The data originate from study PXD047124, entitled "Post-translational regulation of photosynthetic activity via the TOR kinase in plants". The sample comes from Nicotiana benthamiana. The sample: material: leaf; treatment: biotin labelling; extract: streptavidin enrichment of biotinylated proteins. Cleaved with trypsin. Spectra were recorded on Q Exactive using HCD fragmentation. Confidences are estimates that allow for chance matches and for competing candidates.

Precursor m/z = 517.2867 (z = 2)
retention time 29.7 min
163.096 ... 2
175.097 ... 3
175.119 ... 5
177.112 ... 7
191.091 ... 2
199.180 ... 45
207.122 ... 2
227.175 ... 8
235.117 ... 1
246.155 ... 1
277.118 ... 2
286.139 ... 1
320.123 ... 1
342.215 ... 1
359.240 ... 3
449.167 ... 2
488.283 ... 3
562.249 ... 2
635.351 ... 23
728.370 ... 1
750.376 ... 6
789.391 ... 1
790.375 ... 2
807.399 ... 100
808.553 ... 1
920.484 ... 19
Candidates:
#1 IIGDFELAR [99%]
Formula: C47H76N12O14
Protein match: Heme-binding-like protein At3g10130, chloroplastic (LOC104241533, A0A1U7Y6B4)
Location: 171-179
Neutral mass: 1032.559 Da
Residues the ladder does not order: none
Ion assignments:
175.119: y1
199.180: a2
227.175: b2
246.155: y2
277.118: int. FE
286.139: int. IGD
320.123: int. GDF
342.215: y3-17
359.240: y3
449.167: int. GDFE
488.283: y4
635.351: y5
750.376: y6
789.391: y7-18
790.375: y7-17
807.399: y7
920.484: y8